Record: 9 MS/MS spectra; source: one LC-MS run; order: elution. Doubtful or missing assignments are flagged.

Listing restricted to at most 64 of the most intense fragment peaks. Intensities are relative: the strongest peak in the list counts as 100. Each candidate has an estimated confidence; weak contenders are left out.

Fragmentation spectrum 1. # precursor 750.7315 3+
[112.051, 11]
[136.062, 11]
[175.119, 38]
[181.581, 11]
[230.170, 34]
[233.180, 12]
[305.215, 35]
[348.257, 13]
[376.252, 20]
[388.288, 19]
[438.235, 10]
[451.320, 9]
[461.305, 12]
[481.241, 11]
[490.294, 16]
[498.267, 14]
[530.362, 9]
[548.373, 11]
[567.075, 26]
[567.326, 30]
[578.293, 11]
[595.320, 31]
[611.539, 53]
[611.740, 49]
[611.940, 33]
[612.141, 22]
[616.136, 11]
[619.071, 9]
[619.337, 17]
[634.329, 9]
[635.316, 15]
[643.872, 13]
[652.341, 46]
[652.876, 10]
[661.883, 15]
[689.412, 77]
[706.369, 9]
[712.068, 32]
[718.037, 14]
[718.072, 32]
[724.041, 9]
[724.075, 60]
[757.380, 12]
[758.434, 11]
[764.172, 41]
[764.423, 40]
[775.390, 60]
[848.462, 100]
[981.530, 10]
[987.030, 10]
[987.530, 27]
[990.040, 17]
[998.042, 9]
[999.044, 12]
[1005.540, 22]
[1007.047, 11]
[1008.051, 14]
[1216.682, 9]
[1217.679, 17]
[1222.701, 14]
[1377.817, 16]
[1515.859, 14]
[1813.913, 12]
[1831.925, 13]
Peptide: [TMTpro]-ANESS[Phospho]PK[TMTpro]PVGPPPER [98%]
Molecular formula: C83[13C]14H159N22[15N]4O32P
Peaks accounted for: {"175.119": "y1", "498.267": "y4", "595.320": "y5", "652.341": "y6", "848.462": "y8", "1377.817": "y10", "689.412": "y10(2+)", "376.252": "b1", "490.294": "b2", "619.337": "b3", "706.369": "b4", "481.241": "y4-NH3", "578.293": "y5-NH3", "634.329": "y6-H2O", "635.316": "y6-NH3", "775.390": "b5-H3PO4", "652.876": "b7-H3PO4(2+)", "348.257": "a1", "718.072": "p-H3PO4(3+)", "305.215": "cleaved tag"}

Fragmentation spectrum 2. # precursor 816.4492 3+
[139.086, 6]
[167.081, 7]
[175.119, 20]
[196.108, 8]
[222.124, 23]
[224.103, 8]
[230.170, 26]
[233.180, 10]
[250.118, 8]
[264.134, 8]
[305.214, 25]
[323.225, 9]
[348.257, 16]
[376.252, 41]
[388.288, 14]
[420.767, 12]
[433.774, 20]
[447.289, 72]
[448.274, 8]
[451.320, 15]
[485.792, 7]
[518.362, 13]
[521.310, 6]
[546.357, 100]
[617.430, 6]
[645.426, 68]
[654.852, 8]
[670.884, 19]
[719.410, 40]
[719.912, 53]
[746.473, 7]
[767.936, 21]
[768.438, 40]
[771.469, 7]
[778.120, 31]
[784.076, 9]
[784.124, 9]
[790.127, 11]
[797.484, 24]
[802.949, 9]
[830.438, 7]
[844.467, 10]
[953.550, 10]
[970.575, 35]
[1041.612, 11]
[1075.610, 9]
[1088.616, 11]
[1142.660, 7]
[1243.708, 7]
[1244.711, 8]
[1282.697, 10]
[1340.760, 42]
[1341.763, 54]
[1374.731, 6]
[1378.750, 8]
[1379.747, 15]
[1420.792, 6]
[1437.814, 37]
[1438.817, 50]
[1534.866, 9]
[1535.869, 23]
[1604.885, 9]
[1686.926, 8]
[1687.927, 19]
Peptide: [TMTpro]-AAVVTS[Phospho]PPPTTAPHK[TMTpro]ER [98%]
Molecular formula: C93[13C]14H178N25[15N]4O33P | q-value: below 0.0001
Peaks accounted for: {"175.119": "y1", "970.575": "y5", "485.792": "y5(2+)", "1041.612": "y6", "521.310": "y6(2+)", "1142.660": "y7", "1243.708": "y8", "1340.760": "y9", "670.884": "y9(2+)", "1437.814": "y10", "719.410": "y10(2+)", "1534.866": "y11", "767.936": "y11(2+)", "376.252": "b1", "447.289": "b2", "546.357": "b3", "645.426": "b4", "746.473": "b5", "953.550": "y5-NH3", "1420.792": "y10-NH3", "348.257": "a1", "518.362": "a3", "617.430": "a4", "305.214": "cleaved tag", "719.912": "y10(2+) isotope", "1244.711": "y8 isotope", "1341.763": "y9 isotope", "1438.817": "y10 isotope"}

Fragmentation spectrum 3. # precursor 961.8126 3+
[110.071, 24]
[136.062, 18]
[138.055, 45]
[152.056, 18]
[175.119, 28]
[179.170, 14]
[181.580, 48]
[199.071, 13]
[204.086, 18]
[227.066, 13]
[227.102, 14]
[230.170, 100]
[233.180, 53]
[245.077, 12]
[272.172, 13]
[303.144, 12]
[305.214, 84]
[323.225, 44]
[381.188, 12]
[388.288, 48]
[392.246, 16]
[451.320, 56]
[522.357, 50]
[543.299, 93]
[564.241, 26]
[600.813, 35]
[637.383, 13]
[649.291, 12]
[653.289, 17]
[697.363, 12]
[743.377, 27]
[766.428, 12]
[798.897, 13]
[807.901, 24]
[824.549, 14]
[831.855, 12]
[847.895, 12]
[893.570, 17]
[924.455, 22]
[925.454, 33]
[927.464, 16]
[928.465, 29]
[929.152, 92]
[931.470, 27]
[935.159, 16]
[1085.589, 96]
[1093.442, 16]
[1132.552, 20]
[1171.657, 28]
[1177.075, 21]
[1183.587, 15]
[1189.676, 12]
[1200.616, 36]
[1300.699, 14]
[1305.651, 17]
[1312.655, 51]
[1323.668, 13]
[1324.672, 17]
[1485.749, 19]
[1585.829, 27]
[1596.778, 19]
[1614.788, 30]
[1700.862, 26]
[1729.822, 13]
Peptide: [TMTpro]-SK[TMTpro]S[Phospho]YDEGLDDYREDAK[TMTpro] [98%]
Molecular formula: C103[13C]21H195N24[15N]6O45P | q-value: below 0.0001
Peaks accounted for: {"451.320": "y1", "522.357": "y2", "637.383": "y3", "766.428": "y4", "1085.589": "y6", "543.299": "y6(2+)", "1200.616": "y7", "600.813": "y7(2+)", "1485.749": "y10", "743.377": "y10(2+)", "1614.788": "y11", "807.901": "y11(2+)", "1729.822": "y12", "392.246": "b1", "824.549": "b2", "1183.587": "y7-NH3", "1596.778": "y11-H2O", "798.897": "y11-H2O(2+)", "893.570": "b3-H3PO4", "1171.657": "b5-H3PO4", "1300.699": "b6-H3PO4", "1585.829": "b9-H3PO4", "1700.862": "b10-H3PO4", "1132.552": "b14-H3PO4(2+)", "929.152": "p-H3PO4(3+)", "227.066": "int(DE-H2O)", "245.077": "int(DE)", "564.241": "int(DYRE)", "305.214": "cleaved tag"}

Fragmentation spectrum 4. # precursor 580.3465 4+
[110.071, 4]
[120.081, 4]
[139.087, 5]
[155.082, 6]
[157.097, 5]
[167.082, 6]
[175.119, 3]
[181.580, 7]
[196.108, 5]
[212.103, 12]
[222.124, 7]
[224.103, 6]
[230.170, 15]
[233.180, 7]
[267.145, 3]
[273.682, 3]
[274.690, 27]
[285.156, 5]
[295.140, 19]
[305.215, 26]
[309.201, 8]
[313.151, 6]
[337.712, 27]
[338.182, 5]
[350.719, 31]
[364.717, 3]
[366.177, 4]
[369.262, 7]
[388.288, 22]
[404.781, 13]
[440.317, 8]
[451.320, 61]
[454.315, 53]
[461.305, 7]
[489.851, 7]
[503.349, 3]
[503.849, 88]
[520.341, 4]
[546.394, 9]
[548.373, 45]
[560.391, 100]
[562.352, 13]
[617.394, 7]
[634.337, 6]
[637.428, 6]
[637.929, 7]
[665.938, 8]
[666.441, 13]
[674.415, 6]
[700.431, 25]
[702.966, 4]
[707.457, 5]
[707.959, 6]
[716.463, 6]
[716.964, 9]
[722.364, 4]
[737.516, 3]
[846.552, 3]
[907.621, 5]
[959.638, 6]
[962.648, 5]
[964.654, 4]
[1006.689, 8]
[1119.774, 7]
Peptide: [TMTpro]-K[TMTpro]AVVLPGGTATS[Phospho]PK[TMTpro] [98%]
Molecular formula: C83[13C]21H180N19[15N]6O30P | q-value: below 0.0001
Peaks accounted for: {"451.320": "y1", "548.373": "y2", "274.690": "y2(2+)", "737.516": "b1", "369.262": "b1(2+)", "404.781": "b2(2+)", "907.621": "b3", "454.315": "b3(2+)", "1006.689": "b4", "503.849": "b4(2+)", "1119.774": "b5", "560.391": "b5(2+)", "637.428": "b7(2+)", "665.938": "b8(2+)", "716.463": "b9(2+)", "617.394": "y3-H3PO4", "309.201": "y3-H3PO4(2+)", "707.457": "b9-H2O(2+)", "155.082": "int(PG)", "212.103": "int(PGG)", "313.151": "int(PGGT)", "305.215": "cleaved tag", "637.929": "b7(2+) isotope", "707.959": "b9-H2O(2+) isotope", "716.964": "b9(2+) isotope"}

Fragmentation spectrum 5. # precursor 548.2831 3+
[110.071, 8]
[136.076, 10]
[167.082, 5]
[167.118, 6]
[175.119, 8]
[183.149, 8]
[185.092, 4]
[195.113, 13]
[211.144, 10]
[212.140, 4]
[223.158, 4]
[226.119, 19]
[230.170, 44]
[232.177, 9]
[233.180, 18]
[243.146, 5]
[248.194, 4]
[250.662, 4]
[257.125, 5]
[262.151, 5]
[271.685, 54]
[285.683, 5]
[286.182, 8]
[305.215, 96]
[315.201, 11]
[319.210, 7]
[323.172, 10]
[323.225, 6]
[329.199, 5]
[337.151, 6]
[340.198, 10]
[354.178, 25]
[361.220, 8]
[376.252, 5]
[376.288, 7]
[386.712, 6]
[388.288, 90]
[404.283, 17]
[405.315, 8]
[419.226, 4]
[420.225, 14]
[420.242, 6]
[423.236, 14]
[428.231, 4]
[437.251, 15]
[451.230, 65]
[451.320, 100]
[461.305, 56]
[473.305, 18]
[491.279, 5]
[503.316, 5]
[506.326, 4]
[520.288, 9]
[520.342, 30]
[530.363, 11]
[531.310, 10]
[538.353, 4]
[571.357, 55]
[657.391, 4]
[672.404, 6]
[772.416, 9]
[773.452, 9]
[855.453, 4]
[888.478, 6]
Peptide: [TMTpro]-VS[Phospho]PSDTTPLVSR [98%]
Molecular formula: C61[13C]7H117N16[15N]2O26P
Peaks accounted for: {"175.119": "y1", "262.151": "y2", "361.220": "y3", "571.357": "y5", "286.182": "y5(2+)", "672.404": "y6", "773.452": "y7", "888.478": "y8", "404.283": "b1", "473.305": "b2-H3PO4", "657.391": "b4-H3PO4", "772.416": "b5-H3PO4", "376.288": "a1", "305.215": "cleaved tag"}

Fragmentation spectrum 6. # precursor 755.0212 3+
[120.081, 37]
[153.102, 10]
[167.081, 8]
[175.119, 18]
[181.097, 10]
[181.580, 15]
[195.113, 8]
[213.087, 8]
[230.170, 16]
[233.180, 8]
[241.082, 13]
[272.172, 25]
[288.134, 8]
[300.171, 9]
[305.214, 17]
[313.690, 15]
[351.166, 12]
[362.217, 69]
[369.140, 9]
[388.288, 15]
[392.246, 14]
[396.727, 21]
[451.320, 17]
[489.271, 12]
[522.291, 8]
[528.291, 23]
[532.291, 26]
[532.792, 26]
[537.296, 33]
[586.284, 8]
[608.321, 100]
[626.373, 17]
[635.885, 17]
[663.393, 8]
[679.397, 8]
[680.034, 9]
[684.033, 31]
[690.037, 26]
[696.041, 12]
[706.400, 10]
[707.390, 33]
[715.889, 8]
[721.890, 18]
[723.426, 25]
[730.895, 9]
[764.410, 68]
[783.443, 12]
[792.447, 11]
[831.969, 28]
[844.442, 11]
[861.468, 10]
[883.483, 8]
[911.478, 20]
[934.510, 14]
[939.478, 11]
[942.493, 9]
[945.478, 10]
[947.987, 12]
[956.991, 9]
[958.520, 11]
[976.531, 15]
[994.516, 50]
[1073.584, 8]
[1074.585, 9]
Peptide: [TMTpro]-STDVGFT[Phospho]PPSS[Phospho]PPTRPR [99%]
Molecular formula: C86[13C]7H150N24[15N]2O35P2
Peaks accounted for: {"175.119": "y1", "272.172": "y2", "626.373": "y5", "313.690": "y5(2+)", "723.426": "y6", "362.217": "y6(2+)", "586.284": "y10(2+)", "392.246": "b1", "608.321": "b3", "707.390": "b4", "764.410": "b5", "911.478": "b6", "706.400": "y6-NH3", "792.447": "y7-H3PO4", "396.727": "y7-H3PO4(2+)", "976.531": "y9-H3PO4", "1073.584": "y10-H3PO4", "537.296": "y10-H3PO4(2+)", "994.516": "b7-H3PO4", "679.397": "a4", "883.483": "a6", "195.113": "int(PP)", "120.081": "imm. F", "305.214": "cleaved tag", "1074.585": "y10-H3PO4 isotope"}

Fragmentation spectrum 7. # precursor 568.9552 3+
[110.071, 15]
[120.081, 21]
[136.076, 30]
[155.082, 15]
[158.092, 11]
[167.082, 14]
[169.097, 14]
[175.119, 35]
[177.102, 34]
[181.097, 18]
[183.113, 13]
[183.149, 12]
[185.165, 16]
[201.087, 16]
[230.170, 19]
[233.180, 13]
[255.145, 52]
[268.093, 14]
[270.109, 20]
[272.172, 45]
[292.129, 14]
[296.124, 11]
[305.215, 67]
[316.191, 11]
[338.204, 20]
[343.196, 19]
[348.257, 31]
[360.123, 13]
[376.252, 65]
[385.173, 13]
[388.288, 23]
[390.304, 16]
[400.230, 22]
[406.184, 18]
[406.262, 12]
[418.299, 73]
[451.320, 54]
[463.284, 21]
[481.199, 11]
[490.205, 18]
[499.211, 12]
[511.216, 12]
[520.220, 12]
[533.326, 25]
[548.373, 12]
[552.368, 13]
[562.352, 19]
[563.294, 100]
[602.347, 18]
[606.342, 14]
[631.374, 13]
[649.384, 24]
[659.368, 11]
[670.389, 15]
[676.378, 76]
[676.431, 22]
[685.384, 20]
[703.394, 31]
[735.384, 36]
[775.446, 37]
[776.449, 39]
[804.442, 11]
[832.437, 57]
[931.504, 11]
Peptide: [TMTpro]-IDS[Phospho]TEVIYQPR [80%] or [TMTpro]-IDST[Phospho]EVIYQPR [15%]
Peaks accounted for (top candidate): {"175.119": "y1", "272.172": "y2", "400.230": "y3", "563.294": "y4", "676.378": "y5", "775.446": "y6", "418.299": "b1", "533.326": "b2", "158.092": "y1-NH3", "255.145": "y2-NH3", "602.347": "b3-H3PO4", "703.394": "b4-H3PO4", "832.437": "b5-H3PO4", "931.504": "b6-H3PO4", "390.304": "a1", "136.076": "imm. Y", "305.215": "cleaved tag"}

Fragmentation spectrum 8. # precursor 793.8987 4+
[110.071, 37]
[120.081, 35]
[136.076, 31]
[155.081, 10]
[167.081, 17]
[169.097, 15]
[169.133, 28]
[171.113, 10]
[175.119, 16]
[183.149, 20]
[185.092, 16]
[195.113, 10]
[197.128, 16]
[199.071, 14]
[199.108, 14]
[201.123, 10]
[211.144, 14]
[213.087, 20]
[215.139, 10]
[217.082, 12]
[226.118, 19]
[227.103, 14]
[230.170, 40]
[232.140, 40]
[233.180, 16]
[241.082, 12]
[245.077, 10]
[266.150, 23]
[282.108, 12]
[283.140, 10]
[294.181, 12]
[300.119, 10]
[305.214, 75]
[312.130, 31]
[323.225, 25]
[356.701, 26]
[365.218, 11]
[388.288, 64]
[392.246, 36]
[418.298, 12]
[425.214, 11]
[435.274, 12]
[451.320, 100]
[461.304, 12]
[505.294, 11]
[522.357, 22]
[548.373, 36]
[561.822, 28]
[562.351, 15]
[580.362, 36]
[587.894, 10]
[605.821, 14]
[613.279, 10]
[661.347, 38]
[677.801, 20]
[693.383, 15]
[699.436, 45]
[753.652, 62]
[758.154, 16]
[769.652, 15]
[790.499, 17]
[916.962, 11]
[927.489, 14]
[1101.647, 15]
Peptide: [TMTpro]-SPPLIGSESAY[Phospho]ESFLSADDK[TMTpro]ASGR [30%] or [TMTpro]-SPPLIGS[Phospho]ESAYESFLSADDK[TMTpro]ASGR [15%] or [TMTpro]-SPPLIGSES[Phospho]AYESFLSADDK[TMTpro]ASGR [5%] or [TMTpro]-SPPLIGSESAYES[Phospho]FLSADDK[TMTpro]ASGR [5%]
Peaks accounted for (top candidate): {"175.119": "y1", "232.140": "y2", "605.821": "y9(2+)", "392.246": "b1", "699.436": "b4", "461.304": "a2", "120.081": "imm. F", "136.076": "imm. Y", "305.214": "cleaved tag"}

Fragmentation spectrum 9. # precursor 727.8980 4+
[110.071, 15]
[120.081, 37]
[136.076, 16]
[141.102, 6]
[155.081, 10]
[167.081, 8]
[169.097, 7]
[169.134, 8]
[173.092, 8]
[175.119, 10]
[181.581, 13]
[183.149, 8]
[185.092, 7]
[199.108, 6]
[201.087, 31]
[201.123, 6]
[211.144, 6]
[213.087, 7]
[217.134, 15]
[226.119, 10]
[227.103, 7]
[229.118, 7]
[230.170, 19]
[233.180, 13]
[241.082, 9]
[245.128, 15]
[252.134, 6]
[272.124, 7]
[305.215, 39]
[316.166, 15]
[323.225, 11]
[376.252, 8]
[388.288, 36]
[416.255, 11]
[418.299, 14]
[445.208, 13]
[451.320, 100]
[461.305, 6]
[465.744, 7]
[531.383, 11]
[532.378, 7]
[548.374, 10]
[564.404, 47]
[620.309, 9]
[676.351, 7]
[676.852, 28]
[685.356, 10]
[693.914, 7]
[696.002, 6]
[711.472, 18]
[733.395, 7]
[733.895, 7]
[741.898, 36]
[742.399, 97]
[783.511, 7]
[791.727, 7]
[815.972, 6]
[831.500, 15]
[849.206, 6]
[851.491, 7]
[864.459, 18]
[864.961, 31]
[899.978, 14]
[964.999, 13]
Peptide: [TMTpro]-SLSRT[Phospho]PETLLPFAEAEAFLK[TMTpro] [50%] or [TMTpro]-SLS[Phospho]RTPETLLPFAEAEAFLK[TMTpro] [25%] or [TMTpro]-S[Phospho]LSRTPETLLPFAEAEAFLK[TMTpro] [15%]
Peaks accounted for (top candidate): {"451.320": "y1", "564.404": "y2", "711.472": "y3", "685.356": "b9(2+)", "741.898": "b10(2+)", "831.500": "b5-H3PO4", "416.255": "b5-H3PO4(2+)", "676.351": "b9-H2O(2+)", "272.124": "int(AEA)", "316.166": "int(PFA)", "445.208": "int(PFAE)", "120.081": "imm. F", "305.215": "cleaved tag"}

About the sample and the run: The biological material was derived from Homo sapiens. Organoids were sonicated and digested with trypsin on S-Traps, then labelled in five TMTpro 16-plexes with a pooled reference channel. Peptides were split for high-pH reverse-phase fractionation (8 fractions) and Fe-NTA phosphopeptide enrichment (5 fractions), then analysed on an Orbitrap Fusion Lumos. Sample details: material: cortical organoids. The protease used was trypsin. Precursors were fragmented using HCD; instrument: Orbitrap Fusion Lumos.